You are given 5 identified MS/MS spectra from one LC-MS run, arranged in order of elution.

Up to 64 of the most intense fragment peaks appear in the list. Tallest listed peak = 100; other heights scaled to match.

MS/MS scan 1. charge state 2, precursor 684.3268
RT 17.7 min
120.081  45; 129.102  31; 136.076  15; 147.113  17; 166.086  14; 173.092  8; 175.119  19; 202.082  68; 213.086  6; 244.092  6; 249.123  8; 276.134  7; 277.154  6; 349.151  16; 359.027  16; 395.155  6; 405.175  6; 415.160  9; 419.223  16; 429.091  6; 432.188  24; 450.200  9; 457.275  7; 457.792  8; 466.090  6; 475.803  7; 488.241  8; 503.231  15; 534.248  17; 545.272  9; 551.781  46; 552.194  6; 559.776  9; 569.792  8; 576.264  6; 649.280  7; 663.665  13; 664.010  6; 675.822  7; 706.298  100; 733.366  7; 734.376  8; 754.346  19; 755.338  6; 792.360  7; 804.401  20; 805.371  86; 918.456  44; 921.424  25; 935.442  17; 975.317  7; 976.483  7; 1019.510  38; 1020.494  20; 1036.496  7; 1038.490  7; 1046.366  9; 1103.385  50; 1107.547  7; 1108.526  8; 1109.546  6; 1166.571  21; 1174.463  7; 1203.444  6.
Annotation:
120.081 → imm(F)
129.102 → y1-18
147.113 → y1
202.082 → b2
249.123 → internal FT
349.151 → b3
419.223 → y4
432.188 → b4-18
450.200 → b4
534.248 → y5
545.272 → b5-18
649.280 → y6
675.822 → prec-17^2+
706.298 → y7
805.371 → y8
918.456 → y9
1019.510 → y10
1166.571 → y11
Best hit: SNFTLVGDDGTNK (99%)
Mods: none; Monoisotopic mass: 1366.6365 Da; Mass error: +1.9 ppm; Cleavages seen: 9 of 12; Taxon: Homo sapiens

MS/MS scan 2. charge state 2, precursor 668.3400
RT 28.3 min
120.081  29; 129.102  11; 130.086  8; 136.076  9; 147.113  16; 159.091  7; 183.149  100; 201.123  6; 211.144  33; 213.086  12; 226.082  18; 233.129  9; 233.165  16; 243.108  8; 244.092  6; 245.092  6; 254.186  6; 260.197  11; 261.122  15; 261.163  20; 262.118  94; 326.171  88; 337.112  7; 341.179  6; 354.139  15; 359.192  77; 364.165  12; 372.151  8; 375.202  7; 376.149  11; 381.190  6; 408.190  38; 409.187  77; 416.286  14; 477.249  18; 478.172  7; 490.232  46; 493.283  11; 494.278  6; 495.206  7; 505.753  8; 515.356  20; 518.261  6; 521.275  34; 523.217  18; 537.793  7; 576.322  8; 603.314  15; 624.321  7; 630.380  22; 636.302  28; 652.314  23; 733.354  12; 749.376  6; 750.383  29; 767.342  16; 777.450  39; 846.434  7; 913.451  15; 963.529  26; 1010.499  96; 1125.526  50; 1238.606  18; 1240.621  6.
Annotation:
120.081 → imm(F)
129.102 → y1-18
130.086 → y1-17
136.076 → imm(Y)
147.113 → y1
183.149 → a2
211.144 → b2
213.086 → internal DP
233.129 → internal PY-28
261.122 → internal PY
326.171 → b3
341.179 → y3-18
359.192 → y3
376.149 → internal DPY
408.190 → internal PYF
490.232 → y4
505.753 → y8^2+
521.275 → internal PYFI
523.217 → internal DPYF
603.314 → y5
652.314 → internal PYFIM
733.354 → b6
750.383 → y6
846.434 → b7
913.451 → y7
1010.499 → y8
1125.526 → y9
1238.606 → y10
Best hit: PLDPYFIMPDK (99%)
Mods: none; Monoisotopic mass: 1334.6581 Da; Mass error: +5.5 ppm; Cleavages seen: 9 of 10; Taxon: Homo sapiens

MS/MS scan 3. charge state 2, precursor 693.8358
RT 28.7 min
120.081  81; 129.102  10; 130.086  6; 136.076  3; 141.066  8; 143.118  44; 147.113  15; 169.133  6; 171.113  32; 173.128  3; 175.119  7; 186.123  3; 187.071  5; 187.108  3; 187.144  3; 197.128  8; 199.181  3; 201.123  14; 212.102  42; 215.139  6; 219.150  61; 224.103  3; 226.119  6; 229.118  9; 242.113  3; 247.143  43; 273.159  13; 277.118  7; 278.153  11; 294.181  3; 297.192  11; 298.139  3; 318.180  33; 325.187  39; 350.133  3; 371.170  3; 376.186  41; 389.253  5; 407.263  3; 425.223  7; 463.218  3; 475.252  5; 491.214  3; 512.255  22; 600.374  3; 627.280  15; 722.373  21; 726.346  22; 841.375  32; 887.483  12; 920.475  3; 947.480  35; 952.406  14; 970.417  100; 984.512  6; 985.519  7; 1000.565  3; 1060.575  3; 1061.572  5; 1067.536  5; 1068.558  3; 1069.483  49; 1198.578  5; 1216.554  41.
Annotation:
120.081 → imm(F)
129.102 → y1-18
130.086 → y1-17
143.118 → a2
147.113 → y1
171.113 → b2
201.123 → internal VE-28
219.150 → internal VF-28
229.118 → internal VE
247.143 → internal VF
278.153 → y2
318.180 → b3
350.133 → internal DSF
376.186 → internal FVE
425.223 → y3
475.252 → internal VFVE
491.214 → internal FVED
512.255 → y4
627.280 → y5
726.346 → y6
841.375 → y7
952.406 → y8-18
970.417 → y8
1069.483 → y9
1216.554 → y10
Best hit: AVFVEDVDSFMK (99%)
Mods: none; Monoisotopic mass: 1385.6537 Da; Mass error: +2.4 ppm; Cleavages seen: 10 of 11; Taxon: Homo sapiens

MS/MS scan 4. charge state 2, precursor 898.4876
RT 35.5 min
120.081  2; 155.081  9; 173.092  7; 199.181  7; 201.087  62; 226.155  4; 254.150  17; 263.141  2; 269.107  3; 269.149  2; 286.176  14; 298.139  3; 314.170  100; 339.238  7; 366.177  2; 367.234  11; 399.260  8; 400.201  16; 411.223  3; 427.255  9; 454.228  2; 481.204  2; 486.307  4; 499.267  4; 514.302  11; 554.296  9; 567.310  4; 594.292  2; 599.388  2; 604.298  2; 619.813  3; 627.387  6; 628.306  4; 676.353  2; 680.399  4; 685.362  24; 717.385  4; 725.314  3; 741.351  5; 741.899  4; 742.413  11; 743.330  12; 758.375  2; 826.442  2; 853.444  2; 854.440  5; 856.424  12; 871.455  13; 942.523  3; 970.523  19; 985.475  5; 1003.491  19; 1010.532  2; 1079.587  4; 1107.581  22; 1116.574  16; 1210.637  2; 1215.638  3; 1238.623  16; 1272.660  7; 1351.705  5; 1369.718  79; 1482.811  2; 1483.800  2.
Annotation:
120.081 → imm(F)
155.081 → internal PG
173.092 → a2
201.087 → b2
254.150 → internal PGV
263.141 → y2
269.107 → internal HM
286.176 → a3
314.170 → b3
366.177 → internal EVH
367.234 → internal IPGV
399.260 → a4
400.201 → y3
427.255 → b4
481.204 → internal DEVH
499.267 → y4
514.302 → internal PGVLF
627.387 → internal PGVLFI
628.306 → y5
676.353 → y12-18^2+
680.399 → b7
685.362 → y12^2+
741.899 → y13^2+
743.330 → y6
856.424 → y7
985.475 → y8-18
1003.491 → y8
1116.574 → y9
1215.638 → y10
1272.660 → y11
1351.705 → y12-18
1369.718 → y12
1482.811 → y13
Best hit: AEIIPGVLFIDEVHML (99%)
Mods: none; Monoisotopic mass: 1794.9590 Da; Mass error: +0.9 ppm; Cleavages seen: 13 of 15; Taxon: Homo sapiens

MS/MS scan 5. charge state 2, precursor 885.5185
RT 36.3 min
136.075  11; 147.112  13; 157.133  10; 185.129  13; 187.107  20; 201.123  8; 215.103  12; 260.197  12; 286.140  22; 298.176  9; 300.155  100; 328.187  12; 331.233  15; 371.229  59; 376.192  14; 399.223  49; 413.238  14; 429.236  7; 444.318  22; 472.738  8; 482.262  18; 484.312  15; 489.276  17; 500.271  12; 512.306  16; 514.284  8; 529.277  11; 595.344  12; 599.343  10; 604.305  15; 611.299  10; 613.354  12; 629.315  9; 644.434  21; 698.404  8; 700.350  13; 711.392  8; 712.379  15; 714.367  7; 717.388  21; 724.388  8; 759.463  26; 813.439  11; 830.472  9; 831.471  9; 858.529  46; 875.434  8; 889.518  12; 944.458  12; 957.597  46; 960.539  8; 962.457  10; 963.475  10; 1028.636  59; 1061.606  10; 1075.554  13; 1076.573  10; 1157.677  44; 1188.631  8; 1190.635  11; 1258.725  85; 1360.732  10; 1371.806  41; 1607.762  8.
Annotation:
147.112 → y1
157.133 → a2
185.129 → b2
187.107 → internal DV-28
201.123 → internal SI
215.103 → internal DV
260.197 → y2
286.140 → internal ADV
300.155 → b3
328.187 → internal DVL
331.233 → y3
371.229 → a4
399.223 → b4
429.236 → internal DVLT
444.318 → y4
484.312 → a5
512.306 → b5
595.344 → b6-18
613.354 → b6
644.434 → y6
724.388 → b7-18
759.463 → y7
813.439 → b8
858.529 → y8
957.597 → y9
1028.636 → y10
1157.677 → y11
1258.725 → y12
1371.806 → y13
Best hit: LADVLTEAVVDSILAIK (99%)
Mods: none; Monoisotopic mass: 1769.0186 Da; Mass error: +2.2 ppm; Cleavages seen: 14 of 16; Taxon: Homo sapiens

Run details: Material from Homo sapiens was analysed. Recorded for this sample: run type: fraction series; strain: HEK293; material: cells; fraction: 05. Acquired with HCD fragmentation.